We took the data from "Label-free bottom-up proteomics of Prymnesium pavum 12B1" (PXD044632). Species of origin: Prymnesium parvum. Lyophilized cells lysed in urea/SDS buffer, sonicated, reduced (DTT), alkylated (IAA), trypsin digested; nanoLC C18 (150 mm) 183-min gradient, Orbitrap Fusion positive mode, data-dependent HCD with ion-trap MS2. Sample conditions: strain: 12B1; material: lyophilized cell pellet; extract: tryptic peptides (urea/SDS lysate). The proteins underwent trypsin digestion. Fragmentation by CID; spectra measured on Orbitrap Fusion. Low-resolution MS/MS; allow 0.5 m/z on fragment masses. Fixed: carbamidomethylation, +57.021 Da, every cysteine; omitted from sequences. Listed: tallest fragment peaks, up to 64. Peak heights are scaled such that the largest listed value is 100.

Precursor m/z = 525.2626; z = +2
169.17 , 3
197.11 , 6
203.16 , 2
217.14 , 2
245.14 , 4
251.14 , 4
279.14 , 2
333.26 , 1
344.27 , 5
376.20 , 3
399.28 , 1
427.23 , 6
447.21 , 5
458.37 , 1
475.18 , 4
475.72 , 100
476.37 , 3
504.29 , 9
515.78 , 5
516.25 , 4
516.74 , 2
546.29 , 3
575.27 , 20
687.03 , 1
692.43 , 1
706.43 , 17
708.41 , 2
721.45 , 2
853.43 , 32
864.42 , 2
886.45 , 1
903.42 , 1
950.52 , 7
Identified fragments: y2 at 333.26 | y3 at 447.21 | y4 at 504.29 | y5 at 575.27 | y6 at 706.43 | y7 at 853.43 | y7^2 at 427.23 | y8 at 950.52 | y8^2 at 475.72 | b2 at 197.11 | b3 at 344.27 | b4 at 475.18 | b5 at 546.29 | b8 at 903.42 | b8-17 at 886.45 | a2 at 169.17 | p-18^2 at 516.25
Likeliest peptide: VPFMAGNWK
Assignment confidence: secure, 99%
PTMs: none | Formula: C50H72N12O11S | Theoretical neutral mass: 1048.5164 Da | Precursor error: -5.5 ppm | Explained intensity: 86% | Cleavages seen: 8 of 8 | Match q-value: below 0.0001